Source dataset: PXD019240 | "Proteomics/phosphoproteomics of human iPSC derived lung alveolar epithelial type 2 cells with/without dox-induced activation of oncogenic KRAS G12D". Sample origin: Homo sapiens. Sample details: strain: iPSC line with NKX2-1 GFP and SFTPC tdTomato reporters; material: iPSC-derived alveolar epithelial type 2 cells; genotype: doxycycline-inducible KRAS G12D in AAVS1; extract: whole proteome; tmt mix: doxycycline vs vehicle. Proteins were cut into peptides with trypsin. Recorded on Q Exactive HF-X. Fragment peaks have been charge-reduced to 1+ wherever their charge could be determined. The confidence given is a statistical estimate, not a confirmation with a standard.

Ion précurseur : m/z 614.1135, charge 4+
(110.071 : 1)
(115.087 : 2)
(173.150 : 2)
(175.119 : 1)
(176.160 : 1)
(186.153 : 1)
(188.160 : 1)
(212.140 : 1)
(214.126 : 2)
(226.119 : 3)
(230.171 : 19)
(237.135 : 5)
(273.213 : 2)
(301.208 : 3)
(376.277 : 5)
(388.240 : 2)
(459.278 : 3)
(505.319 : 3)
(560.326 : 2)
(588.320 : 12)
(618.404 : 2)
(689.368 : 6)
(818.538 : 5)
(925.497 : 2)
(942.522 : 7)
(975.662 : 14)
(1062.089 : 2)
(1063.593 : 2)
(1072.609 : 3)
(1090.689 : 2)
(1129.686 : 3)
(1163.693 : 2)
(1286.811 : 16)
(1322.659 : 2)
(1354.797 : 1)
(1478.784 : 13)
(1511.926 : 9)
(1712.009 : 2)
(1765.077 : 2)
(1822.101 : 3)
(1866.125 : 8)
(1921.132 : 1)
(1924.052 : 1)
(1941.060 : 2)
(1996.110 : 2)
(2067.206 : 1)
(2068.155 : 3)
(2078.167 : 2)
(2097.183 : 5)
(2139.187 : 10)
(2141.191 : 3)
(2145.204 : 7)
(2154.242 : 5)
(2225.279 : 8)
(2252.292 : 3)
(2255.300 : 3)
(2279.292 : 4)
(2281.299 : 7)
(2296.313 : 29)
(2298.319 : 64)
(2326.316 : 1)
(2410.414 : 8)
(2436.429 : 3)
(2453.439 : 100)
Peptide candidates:
  (+229.16)-ASAETPRPQPVDK(+229.16)LEK(+229.16)	99%
Molecular formula: C100[13C]12H188N25[15N]3O32
Mass error: -0.4 ppm
Bonds covered: 12 of 15
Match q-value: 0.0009
Order not shown by the fragments: P6-R7, P8-Q9, P10-V11
Matched peaks: 230.17 cleaved tag; 273.21 a1; 301.21 b1; 376.28 y1; 388.24 b2; 459.28 b3; 505.32 y2; 560.33 a4; 588.32 b4; 618.40 y3; 689.37 b5; 925.50 b7-NH3; 942.52 b7; 975.66 y4; 1090.69 y5; 1286.81 y7; 1478.78 b12; 1511.93 y9; 1765.08 y11; 1866.13 y12; 2078.17 b15; 2453.44 p